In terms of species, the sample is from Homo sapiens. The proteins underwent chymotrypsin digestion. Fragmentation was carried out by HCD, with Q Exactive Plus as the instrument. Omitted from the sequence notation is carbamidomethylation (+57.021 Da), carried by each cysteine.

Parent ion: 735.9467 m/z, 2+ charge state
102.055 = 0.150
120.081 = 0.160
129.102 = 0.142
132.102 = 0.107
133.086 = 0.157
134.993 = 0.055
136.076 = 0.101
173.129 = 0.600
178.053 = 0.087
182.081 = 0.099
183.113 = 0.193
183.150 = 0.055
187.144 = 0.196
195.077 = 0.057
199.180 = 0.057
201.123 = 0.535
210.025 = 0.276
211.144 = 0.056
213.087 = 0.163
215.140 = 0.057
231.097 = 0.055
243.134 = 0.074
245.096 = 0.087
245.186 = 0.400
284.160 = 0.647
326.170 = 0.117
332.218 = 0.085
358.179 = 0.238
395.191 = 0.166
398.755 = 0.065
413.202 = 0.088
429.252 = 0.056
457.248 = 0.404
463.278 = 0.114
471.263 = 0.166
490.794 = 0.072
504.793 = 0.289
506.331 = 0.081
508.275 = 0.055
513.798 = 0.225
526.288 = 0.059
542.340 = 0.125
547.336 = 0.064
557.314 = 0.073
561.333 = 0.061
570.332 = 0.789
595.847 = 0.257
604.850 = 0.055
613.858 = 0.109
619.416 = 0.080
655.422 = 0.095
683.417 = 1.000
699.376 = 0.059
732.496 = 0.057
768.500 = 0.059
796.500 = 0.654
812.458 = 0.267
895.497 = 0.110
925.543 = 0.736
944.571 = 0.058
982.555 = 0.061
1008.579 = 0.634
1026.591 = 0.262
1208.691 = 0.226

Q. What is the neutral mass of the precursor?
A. 1469.879 Da, obtained as 2 × (m/z − 1.00728).

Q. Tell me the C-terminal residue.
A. It is leucine or isoleucine (L/I).

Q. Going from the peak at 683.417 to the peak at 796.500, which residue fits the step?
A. Gap 113.083: leucine or isoleucine (L/I), residue mass 113.084.

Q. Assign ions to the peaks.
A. 102.055 (immonium E); 132.102 (y1); 173.129 (internal IS-CO); 183.113 (internal IS-H2O); 183.150 (a2); 187.144 (internal TI-CO); 201.123 (internal IS); 211.144 (b2); 213.087 (internal ET-H2O); 215.140 (internal TI); 231.097 (internal ET); 243.134 (internal IE); 245.096 (internal PM(ox)); 245.186 (y2); 332.218 (y3); 358.179 (b3); 457.248 (internal PM(ox)LV); 471.263 (b4); 506.331 (b5-CH4SO); 542.340 (a5); 570.332 (b5); 619.416 (b6-CH4SO); 655.422 (a6); 683.417 (b6); 768.500 (a7); 796.500 (b7); 925.543 (b8); 1008.579 (b9-H2O); 1026.591 (b9); 1208.691 (b11-H2O)

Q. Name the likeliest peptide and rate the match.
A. IPM(ox)LVIIETISLL
P(correct): 90%
Competing matches: PM(ox)LVIIETISLLI (5%)

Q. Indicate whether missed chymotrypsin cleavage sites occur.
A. missed=2; after L4 and L12.

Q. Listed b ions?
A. b2, b3, b4, b5, b6, b7, b8 and b9.

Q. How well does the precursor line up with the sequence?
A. Calculated m/z 735.9462 implies an error of +0.7 ppm.